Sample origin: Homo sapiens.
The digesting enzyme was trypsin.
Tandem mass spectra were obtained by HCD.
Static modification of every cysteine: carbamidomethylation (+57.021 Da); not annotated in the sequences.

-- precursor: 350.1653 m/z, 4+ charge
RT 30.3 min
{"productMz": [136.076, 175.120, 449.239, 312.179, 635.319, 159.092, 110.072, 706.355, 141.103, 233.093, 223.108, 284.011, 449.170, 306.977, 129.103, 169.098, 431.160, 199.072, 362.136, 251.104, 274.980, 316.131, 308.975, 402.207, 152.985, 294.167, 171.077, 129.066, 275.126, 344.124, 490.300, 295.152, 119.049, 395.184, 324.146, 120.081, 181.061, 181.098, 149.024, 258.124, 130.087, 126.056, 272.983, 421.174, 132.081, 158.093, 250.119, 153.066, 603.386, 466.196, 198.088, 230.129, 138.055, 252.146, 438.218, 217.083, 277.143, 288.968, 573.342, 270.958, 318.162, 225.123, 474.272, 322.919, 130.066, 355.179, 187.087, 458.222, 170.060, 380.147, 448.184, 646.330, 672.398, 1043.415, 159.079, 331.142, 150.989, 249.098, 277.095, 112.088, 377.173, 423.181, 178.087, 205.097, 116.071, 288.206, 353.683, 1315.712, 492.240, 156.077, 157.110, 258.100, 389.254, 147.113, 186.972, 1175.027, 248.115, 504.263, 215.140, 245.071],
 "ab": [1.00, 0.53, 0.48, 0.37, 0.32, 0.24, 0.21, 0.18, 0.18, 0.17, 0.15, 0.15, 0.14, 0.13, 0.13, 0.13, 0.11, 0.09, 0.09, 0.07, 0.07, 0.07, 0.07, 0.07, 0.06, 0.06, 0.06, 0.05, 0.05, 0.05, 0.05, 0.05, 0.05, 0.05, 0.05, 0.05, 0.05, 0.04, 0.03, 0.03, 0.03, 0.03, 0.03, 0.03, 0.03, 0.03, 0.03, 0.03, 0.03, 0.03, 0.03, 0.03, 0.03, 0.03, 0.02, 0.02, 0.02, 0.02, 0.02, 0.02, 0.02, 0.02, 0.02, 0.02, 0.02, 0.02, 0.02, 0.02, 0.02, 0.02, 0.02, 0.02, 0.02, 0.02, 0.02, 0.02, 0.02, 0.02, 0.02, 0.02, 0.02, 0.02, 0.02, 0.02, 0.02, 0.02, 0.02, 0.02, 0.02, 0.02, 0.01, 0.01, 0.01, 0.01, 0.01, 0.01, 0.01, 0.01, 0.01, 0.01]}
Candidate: ESYSQPAWHHR 0.99
Mods: none | Calculated mass: 1396.6272 Da | Bond coverage: 8 of 10 | Taxon: Homo sapiens | Measured neutral mass: 1396.632 Da
Assigned peaks:
* 136.076 = imm(Y)
* 175.120 = y1
* 449.239 = y3
* 312.179 = y2
* 635.319 = y4
* 159.092 = imm(W)
* 110.072 = imm(H)
* 706.355 = y5
* 141.103 = internal PA-CO
* 233.093 = internal SY-H2O
* 223.108 = internal SY-CO
* 449.170 = b4-H2O
* 169.098 = internal PA
* 199.072 = b2-H2O
* 362.136 = b3-H2O
* 251.104 = internal SY
* 402.207 = y6^2+
* 294.167 = y2-H2O
* 275.126 = internal HH
* 295.152 = y2-NH3
* 395.184 = internal AWH
* 324.146 = internal WH
* 258.124 = internal AW
* 158.093 = y1-NH3
* 466.196 = internal SYSQ
* 230.129 = internal AW-CO
* 217.083 = b2
* 318.162 = y4^2+
* 225.123 = y3^2+
* 355.179 = internal PAW
* 380.147 = b3
* 112.088 = imm(R-NH3)
* 353.683 = y5^2+
* 492.240 = internal PAWH
* 157.110 = y1-H2O